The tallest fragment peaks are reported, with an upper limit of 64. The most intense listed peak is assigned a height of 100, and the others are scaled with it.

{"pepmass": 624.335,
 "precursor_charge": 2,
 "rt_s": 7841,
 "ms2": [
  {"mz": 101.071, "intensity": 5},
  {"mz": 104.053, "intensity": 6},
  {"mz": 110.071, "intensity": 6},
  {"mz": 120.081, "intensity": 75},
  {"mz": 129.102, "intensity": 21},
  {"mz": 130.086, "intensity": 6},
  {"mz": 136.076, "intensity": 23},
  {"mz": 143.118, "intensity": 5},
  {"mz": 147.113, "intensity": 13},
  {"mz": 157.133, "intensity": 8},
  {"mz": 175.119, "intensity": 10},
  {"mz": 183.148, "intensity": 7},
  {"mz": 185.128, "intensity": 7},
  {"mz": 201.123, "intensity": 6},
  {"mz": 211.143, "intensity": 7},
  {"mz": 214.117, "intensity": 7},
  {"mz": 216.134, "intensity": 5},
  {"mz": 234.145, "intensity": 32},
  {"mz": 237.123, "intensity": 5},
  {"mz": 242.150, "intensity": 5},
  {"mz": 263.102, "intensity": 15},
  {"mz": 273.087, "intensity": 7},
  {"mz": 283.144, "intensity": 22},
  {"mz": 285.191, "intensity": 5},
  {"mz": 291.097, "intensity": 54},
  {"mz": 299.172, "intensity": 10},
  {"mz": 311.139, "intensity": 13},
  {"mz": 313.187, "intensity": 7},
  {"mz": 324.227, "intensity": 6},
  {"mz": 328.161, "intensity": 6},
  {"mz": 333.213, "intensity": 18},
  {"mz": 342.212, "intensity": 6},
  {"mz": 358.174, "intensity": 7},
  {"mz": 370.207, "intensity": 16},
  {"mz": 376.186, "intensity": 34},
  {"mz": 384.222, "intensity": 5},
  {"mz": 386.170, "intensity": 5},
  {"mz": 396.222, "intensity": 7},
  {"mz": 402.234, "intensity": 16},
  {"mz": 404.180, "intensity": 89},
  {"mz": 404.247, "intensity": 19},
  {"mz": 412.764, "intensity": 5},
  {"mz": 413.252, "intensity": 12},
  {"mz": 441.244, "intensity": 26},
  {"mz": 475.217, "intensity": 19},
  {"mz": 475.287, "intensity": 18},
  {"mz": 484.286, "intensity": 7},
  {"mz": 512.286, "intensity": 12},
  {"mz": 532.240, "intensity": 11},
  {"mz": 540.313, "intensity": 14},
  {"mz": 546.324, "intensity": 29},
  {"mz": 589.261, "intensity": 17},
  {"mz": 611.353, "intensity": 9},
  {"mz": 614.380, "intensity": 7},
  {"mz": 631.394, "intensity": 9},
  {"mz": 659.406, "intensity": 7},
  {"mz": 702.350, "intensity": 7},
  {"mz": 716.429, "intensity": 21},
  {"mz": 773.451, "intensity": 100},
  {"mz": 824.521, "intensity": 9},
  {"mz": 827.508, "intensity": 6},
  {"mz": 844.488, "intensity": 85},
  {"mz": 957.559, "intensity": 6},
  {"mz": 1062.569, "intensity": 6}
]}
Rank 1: [Formyl]-DFLAGGIAAAVSK (probable)
Modified residues: formylation on the N-terminus
Backbone bonds with an ion: 11 of 12
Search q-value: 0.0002
Organism: Mus musculus
Order taken from the database: D1-F2
Annotation: 147.11 y1 | 234.15 y2 | 333.21 y3 | 404.25 y4 | 475.29 y5 | 546.32 y6 | 659.41 y7 | 716.43 y8 | 773.45 y9 | 844.49 y10 | 291.10 b2 | 404.18 b3 | 475.22 b4 | 532.24 b5 | 589.26 b6 | 702.35 b7 | 129.10 y1-H2O | 130.09 y1-NH3 | 216.13 y2-H2O | 273.09 b2-H2O | 386.17 b3-H2O | 263.10 a2 | 376.19 a3 | 157.13 LA-CO internal | 185.13 LA internal | 214.12 AAA internal | 242.15 LAG internal | 299.17 LAGG internal | 313.19 GIAA internal | 120.08 imm(F)

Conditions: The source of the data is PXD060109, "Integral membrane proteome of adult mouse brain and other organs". The biological material was derived from Mus musculus. Experimental condition: genotype: wild type; material: skeletal muscle; extract: integral membrane fraction (carbonate-extracted); time: adult. The enzyme used for digestion was trypsin.